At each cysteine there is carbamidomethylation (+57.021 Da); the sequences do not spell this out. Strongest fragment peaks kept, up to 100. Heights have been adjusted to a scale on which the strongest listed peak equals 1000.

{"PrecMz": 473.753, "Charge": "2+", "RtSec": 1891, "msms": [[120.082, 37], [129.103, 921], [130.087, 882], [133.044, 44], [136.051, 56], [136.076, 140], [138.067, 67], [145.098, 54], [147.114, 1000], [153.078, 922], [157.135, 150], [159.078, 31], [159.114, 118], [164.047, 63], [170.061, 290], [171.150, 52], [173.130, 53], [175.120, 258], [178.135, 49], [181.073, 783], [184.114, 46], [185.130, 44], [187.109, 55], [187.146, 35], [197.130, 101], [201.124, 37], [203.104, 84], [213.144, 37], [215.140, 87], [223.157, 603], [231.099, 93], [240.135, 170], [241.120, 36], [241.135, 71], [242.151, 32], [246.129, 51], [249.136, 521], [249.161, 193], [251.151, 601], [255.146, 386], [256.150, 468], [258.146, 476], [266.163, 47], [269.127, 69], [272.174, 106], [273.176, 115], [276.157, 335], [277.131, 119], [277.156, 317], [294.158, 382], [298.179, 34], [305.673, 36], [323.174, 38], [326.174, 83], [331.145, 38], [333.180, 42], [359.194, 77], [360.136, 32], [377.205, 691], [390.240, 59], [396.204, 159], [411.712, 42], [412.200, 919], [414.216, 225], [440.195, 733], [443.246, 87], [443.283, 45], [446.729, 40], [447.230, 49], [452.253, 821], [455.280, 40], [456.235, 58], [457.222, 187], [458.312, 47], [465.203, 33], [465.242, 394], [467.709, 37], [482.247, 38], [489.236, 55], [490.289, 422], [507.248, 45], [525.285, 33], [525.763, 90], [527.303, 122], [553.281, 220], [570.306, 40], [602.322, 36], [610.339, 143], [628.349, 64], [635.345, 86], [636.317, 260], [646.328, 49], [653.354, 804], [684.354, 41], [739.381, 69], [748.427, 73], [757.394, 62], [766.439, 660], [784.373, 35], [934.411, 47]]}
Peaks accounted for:
y1	147.114
y2	276.157
y3	377.205
y4	490.289
y5	653.354
y6	766.439
b1	181.073
b2	294.158
b3	457.222
b4	570.306
y1-H2O	129.103
y1-NH3	130.087
y2-H2O	258.146
y3-H2O	359.194
y5-H2O	635.345
y6-H2O	748.427
a1	153.078
a2	266.163
precursor-NH3 2+	465.242
internal LT-CO	187.146
internal LT-H2O	197.130
internal TE-CO	203.104
internal LT	215.140
internal TE	231.099
internal LY-CO	249.161
internal LY	277.156
internal LYL	390.240
internal YLTE	507.248
imm Y	136.076
Peptide call: [Carbamyl]-HLYLTEK - fairly confident
Modifications: carbamylation on the N-terminus | Monoisotopic mass: 945.4920 Da | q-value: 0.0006 | Residues the ladder does not order: none

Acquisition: Protease for the digest: trypsin. These are HCD spectra acquired on Orbitrap Exploris 480.